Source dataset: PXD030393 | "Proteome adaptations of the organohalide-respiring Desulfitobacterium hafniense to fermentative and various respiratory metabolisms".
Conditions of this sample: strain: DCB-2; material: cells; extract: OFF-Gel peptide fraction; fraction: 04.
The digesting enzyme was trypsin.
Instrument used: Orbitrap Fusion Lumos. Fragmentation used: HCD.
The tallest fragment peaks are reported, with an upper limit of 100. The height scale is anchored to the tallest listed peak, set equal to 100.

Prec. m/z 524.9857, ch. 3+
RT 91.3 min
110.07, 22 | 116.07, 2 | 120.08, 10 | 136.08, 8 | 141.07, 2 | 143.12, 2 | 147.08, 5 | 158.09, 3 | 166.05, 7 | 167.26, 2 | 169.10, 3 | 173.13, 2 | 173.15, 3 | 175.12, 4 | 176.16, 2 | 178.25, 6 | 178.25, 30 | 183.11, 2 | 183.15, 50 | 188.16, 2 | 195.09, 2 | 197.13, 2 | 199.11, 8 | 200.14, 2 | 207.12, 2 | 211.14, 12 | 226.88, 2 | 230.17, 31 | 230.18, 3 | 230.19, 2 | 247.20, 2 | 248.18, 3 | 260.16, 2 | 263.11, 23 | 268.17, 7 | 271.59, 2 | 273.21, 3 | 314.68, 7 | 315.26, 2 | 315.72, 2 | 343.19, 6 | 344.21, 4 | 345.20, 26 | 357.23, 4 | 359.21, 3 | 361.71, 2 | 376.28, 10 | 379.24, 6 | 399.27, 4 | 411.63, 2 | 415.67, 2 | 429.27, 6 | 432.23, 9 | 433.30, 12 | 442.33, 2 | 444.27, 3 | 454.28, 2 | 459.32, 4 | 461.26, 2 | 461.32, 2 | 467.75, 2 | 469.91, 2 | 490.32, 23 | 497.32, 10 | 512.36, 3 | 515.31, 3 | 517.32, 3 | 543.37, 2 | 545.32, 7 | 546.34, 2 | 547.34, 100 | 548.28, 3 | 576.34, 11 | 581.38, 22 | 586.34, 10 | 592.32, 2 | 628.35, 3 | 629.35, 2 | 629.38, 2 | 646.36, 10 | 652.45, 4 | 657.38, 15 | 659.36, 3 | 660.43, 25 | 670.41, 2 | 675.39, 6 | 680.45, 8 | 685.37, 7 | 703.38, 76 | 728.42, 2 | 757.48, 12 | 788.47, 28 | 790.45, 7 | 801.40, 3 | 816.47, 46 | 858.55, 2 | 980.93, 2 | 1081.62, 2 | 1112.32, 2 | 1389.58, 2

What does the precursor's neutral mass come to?
M = (m/z − 1.00728) × 3 = 1571.935 Da.

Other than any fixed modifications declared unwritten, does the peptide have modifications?
Yes, the peptide has a TMT 6/10/11-plex tag on the N-terminus, deamidation on N1 and a TMT 6/10/11-plex tag on K12.

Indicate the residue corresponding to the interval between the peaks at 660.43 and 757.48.
Here the gap is 97.05, a match for proline (P) with its residue mass of 97.05.

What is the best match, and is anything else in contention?
1) (tmt)-N(deam)SLTGLPIGGGK(tmt) (prob. 98%)

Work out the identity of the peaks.
183.15 = int(LP-CO) | 211.14 = int(LP) | 230.17 = cleaved tag | 268.17 = int(GLP) | 345.20 = b(1) | 376.28 = y(1) | 379.24 = y(6)²⁺ | 432.23 = b(2) | 433.30 = y(2) | 490.32 = y(3) | 517.32 = a(3) | 545.32 = b(3) | 547.34 = y(4) | 628.35 = b(4)-H2O | 646.36 = b(4) | 660.43 = y(5) | 675.39 = a(5) | 685.37 = b(5)-H2O | 703.38 = b(5) | 757.48 = y(6) | 788.47 = a(6) | 816.47 = b(6)

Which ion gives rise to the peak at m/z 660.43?
m/z 660.43 is due to y(5), that is, the last 5 residues (IGGGK), charge 1+.

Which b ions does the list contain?
b1, b2, b3, b4, b5 and b6.